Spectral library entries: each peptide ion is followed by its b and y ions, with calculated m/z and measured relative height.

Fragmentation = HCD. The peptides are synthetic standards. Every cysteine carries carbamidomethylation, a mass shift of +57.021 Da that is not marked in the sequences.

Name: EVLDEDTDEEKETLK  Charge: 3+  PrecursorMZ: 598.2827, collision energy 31
147.113 15 y1
229.118 31 b2
260.197 6 y2
361.245 8 y3
374.216 1 y6(2+)
438.737 2 y7(2+)
490.287 7 y4
496.251 4 y8(2+)
546.775 20 y9(2+)
586.272 1 b5
604.288 31 y10(2+)
618.382 8 y5
668.809 42 y11(2+)
726.323 100 y12(2+)
747.425 8 y6
782.865 50 y13(2+)
832.399 2 y14(2+)
876.467 8 y7
991.494 13 y8
1092.542 9 y9
1207.569 8 y10
1336.611 2 y11
1451.638 2 y12

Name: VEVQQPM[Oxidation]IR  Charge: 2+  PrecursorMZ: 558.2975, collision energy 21
175.119 5 y1
229.118 67 b2
288.203 1 y2
328.187 27 b3
394.708 11 y6(2+)
435.238 2 y3
444.242 74 y7(2+)
456.245 20 b4
508.763 9 y8(2+)
532.291 100 y4
584.304 39 b5
660.350 51 y5
788.408 48 y6
887.477 45 y7
941.476 3 b8
1016.519 3 y8

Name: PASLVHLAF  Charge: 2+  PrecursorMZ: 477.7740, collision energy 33
166.086 55 y1
169.097 32 b2
237.123 16 y2
256.129 27 b3
303.174 100 b6(2+)
350.213 24 y6(2+)
359.716 30 b7(2+)
369.213 19 b4
395.235 11 b8(2+)
468.282 33 b5
487.266 32 y4
586.335 10 y5
605.341 48 b6
699.419 7 y6
718.425 8 b7
786.451 11 y7
857.488 13 y8

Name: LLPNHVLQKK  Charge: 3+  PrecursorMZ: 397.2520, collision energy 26
147.113 16 y1
227.175 10 b2
275.208 4 y2
376.742 5 y6(2+)
403.266 2 y3
433.764 7 y7(2+)
482.290 100 y8(2+)
516.350 7 y4
538.832 7 y9(2+)
615.419 6 y5
752.478 12 y6
866.521 5 y7

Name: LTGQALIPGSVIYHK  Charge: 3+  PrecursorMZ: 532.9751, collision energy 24
147.113 2 y1
215.139 19 b2
284.172 2 y2
373.713 1 y6(2+)
400.219 3 b4
447.235 3 y3
450.751 100 y8(2+)
471.256 13 b5
507.293 8 y9(2+)
560.319 5 y4
563.835 3 y10(2+)
584.340 30 b6
599.353 8 y11(2+)
659.388 2 y5
663.382 2 y12(2+)
691.893 28 y13(2+)
697.424 8 b7
742.417 14 y14(2+)
746.420 3 y6
803.441 7 y7
900.494 69 y8
1013.578 4 y9
1126.662 1 y10
1197.699 1 y11

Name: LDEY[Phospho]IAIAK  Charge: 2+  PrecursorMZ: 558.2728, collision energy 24
147.113 14 y1
218.150 44 y2
229.118 71 b2
331.234 14 y3
358.161 11 b3
402.271 21 y4
444.217 25 y7(2+)
501.731 39 y8(2+)
515.355 20 y5
601.191 15 b4
714.275 5 b5
758.385 33 y6
785.312 19 b6
887.427 92 y7
898.396 9 b7
969.433 3 b8
1002.454 100 y8

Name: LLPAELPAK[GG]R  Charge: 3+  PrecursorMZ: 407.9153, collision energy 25
175.119 3 y1
227.175 24 b2
293.177 25 y4(2+)
349.719 2 y5(2+)
417.257 7 y2
449.759 2 y7(2+)
488.294 10 y3
498.285 100 y8(2+)
524.308 7 b5
554.827 3 y9(2+)
585.347 100 y4
698.431 17 y5
827.473 23 y6
898.510 16 y7

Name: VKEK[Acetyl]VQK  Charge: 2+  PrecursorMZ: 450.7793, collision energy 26
147.113 75 y1
228.171 14 b2
275.171 13 y2
357.213 5 b3
374.240 27 y3
401.245 73 y6(2+)
527.319 4 b4
544.345 17 y4
626.387 13 b5
673.388 100 y5
754.446 27 b6
801.483 15 y6

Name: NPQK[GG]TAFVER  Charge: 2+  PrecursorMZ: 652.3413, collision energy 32
175.119 12 y1
212.103 3 b2
304.162 9 y2
340.162 7 b3
403.230 9 y3
482.764 1 y7(2+)
546.793 6 y8(2+)
550.298 15 y4
582.299 3 b4
595.320 100 y9(2+)
621.336 24 y5
722.383 65 y6
964.521 42 y7
1092.580 15 y8
1189.632 2 y9